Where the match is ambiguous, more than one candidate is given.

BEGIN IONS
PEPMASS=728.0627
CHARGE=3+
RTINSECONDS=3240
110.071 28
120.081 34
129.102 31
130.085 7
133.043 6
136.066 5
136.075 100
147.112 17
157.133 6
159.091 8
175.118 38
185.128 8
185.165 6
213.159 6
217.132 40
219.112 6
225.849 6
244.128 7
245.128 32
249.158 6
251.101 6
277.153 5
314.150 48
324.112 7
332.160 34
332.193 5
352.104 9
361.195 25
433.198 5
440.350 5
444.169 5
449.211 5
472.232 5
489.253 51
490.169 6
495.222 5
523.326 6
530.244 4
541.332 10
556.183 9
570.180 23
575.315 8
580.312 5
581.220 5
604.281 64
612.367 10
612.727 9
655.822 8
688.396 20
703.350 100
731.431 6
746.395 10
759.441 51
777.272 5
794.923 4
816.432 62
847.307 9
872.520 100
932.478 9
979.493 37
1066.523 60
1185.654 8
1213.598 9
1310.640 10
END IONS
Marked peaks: 703.350 y5, 136.075 imm(Y), 872.520 b8, 604.281 y4, 816.432 y6, 1066.523 y8, 759.441 b7, 489.253 y3, 314.150 int. PFS-H2O, 175.118 y1, 979.493 y7, 332.160 int. PFS, 120.081 imm(F), 245.128 y3++, 361.195 y2, 541.332 b5, 1310.640 y10, 612.367 b6, 1213.598 y9, 185.128 b2, 655.822 y10++, 159.091 imm(W), 1185.654 b11-H2O, 244.128 int. DK, 249.158 int. YL-CO, 523.326 b5-H2O, 251.101 int. SY, 213.159 int. LV, 185.165 int. LV-CO, 157.133 a2, 219.112 int. AF, 332.193 int. IAF, 472.232 y3-NH3, 495.222 int. PFSY, 277.153 int. YL
Best match: ALDKIAFIPFSYLVDQWR, 99%
Calculated monoisotopic mass: 2181.1623 Da
Bond coverage: 14 of 17
Protein's organism: Homo sapiens
Precursor neutral mass: 2181.166 Da
Order not fixed by the main ion series: A1-L2, D3-I5

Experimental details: Organism of origin: Homo sapiens. Sample details: material: urine; clinical group: healthy; extract: protein fraction (ultrafiltration retentate, digested); fraction: fraction 7-9; method: LC-MS/MS, Q Exactive. Frag. method: HCD.